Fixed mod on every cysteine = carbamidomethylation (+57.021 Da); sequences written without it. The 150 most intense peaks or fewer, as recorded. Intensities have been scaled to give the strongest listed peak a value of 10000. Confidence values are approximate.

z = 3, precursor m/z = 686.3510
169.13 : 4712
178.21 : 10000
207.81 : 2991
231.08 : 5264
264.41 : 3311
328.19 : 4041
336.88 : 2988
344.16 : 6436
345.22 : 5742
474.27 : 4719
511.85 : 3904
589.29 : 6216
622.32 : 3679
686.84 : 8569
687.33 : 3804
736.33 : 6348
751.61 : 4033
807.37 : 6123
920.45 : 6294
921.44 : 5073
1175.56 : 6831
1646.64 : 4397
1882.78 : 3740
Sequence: QTPQQIVDQVLAM[Oxidation]DEGLR, fairly high
Elemental formula: C86H145N25O31S | Explained intensity: 33% | Backbone bonds with an ion: 6 of 17 | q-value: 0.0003 | Source protein: UvrABC system protein A (uvrA, A0QYW4) | Protein positions: 131-148 | Species: Mycolicibacterium smegmatis | Precursor neutral mass: 2056.031 Da | Order not fixed by the main ion series: Q1-V10, G16-R18
Peaks accounted for: 328.19: int IVD, 345.22: y3, 474.27: y4, 589.29: y5, 736.33: y6, 807.37: y7, 920.45: y8

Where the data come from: The sample under study is from Mycolicibacterium smegmatis. Cleavage enzyme: trypsin. Instrument: Orbitrap Fusion Lumos (fragmentation by HCD).